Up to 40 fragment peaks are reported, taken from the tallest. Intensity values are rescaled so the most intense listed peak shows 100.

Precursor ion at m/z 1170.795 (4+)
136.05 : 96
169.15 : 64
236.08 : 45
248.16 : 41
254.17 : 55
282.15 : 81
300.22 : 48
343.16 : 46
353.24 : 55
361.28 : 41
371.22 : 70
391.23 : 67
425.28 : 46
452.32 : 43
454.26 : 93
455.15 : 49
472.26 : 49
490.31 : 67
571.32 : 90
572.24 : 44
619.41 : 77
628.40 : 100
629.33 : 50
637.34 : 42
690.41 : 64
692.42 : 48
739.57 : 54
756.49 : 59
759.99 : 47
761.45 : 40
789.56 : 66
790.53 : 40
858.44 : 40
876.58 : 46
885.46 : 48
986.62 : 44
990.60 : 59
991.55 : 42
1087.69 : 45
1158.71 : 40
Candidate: none found

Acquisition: The sample was sourced from Mus musculus. Spectra were acquired on Orbitrap Fusion Lumos. Fragments were measured at unit resolution, so match them within 0.5 m/z.